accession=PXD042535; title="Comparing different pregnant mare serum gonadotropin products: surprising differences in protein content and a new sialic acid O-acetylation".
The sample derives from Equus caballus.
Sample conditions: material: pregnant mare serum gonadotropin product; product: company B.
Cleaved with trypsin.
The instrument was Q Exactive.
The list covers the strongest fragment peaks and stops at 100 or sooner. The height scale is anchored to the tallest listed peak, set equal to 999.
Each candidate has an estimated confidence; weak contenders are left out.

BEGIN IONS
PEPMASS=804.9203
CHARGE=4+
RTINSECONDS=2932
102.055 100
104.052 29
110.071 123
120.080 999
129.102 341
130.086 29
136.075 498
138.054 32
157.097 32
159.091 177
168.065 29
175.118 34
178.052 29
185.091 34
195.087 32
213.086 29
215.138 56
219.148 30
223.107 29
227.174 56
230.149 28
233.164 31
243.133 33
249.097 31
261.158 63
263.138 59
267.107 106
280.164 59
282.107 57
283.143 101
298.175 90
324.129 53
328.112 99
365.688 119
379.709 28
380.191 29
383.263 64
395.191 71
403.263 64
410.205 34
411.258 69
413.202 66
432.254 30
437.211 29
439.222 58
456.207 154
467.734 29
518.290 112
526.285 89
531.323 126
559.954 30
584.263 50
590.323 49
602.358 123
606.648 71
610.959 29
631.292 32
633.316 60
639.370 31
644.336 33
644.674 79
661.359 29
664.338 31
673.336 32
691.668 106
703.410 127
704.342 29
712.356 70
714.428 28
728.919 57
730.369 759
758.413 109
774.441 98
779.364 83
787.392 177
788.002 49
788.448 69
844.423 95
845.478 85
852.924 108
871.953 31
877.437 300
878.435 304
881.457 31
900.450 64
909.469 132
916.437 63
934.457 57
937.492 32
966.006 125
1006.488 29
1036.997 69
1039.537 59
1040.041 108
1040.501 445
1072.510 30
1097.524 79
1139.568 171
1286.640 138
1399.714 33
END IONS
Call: EHIGH[Carbamidomethyl]VWFTKDPSIILFVYFPDDKQK (tentative, 60%) / EHIGHVWFTK[Carbamidomethyl]DPSIILFVYFPDDKQK (speculative, 5%)
Fragment matches (top candidate): {"a1": 102.055, "Imm-H": 110.071, "Imm-F": 120.080, "y1-H2O": 129.102, "y1-NH3": 130.086, "Imm-Y": 136.075, "internal PS-CO": 157.097, "Imm-W": 159.091, "internal PS": 185.091, "internal DP": 213.086, "internal II": 227.174, "internal TK": 230.149, "internal LF-CO": 233.164, "b2-H2O": 249.097, "internal LF": 261.158, "internal VY": 263.138, "b2": 267.107, "internal PSI-H2O": 280.164, "internal PSI": 298.175, "internal PDD": 328.112, "b6++": 365.688, "b3": 380.191, "y3": 403.263, "internal FVY": 410.205, "internal PSII": 411.258, "internal DPSI": 413.202, "b4": 437.211, "y7++": 439.222, "internal PDDK": 456.207, "y4": 518.290, "internal PDDKQ": 584.263, "b15+++": 606.648, "b5": 631.292, "y5": 633.316, "b16+++": 644.336, "b11++": 704.342, "b6-H2O": 712.356, "b14++": 852.924, "y7": 877.437, "y7 isotope": 878.435, "b22+++": 900.450, "b15++": 909.469, "b7": 916.437, "b16++": 966.006, "b17++": 1039.537, "b17++ isotope": 1040.041, "y8": 1040.501, "y9": 1139.568, "y10": 1286.640, "y11": 1399.714}